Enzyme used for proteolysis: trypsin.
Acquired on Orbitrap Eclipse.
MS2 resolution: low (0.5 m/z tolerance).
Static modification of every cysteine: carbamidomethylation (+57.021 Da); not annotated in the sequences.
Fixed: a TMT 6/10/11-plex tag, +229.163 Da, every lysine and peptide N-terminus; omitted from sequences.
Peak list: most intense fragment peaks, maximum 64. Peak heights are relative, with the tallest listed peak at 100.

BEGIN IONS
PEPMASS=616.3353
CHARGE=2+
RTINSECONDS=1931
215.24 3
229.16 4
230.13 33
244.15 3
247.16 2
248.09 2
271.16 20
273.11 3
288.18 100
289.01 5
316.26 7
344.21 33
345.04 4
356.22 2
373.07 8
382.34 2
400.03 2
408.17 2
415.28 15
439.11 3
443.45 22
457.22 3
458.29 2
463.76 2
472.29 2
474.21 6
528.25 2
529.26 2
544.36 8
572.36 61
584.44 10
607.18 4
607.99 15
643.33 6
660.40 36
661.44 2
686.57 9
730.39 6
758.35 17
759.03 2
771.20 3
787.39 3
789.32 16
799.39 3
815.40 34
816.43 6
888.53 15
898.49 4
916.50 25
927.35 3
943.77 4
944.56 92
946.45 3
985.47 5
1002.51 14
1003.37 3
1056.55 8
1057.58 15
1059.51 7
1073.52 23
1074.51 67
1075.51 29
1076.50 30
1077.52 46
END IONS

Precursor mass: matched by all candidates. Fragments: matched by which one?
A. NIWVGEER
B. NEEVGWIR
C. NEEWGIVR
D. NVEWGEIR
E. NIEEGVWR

D, i.e. NVEWGEIR. The number of matched b and y ions is 6 for A, 8 for B, 4 for C, 12 for D and 4 for E.

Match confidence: 0.99
Ion assignments:
288.18 → y2
944.56 → b6
572.36 → b3
660.40 → y5
815.40 → b5
344.21 → b1
916.50 → a6
443.45 → b2
271.16 → y2-NH3
758.35 → b4
789.32 → y6
1057.58 → b7
888.53 → y7
415.28 → a2
544.36 → a3
316.26 → a1
474.21 → y4
730.39 → a4
643.33 → y5-NH3
816.43 → b5 isotope
457.22 → y4-NH3
661.44 → y5 isotope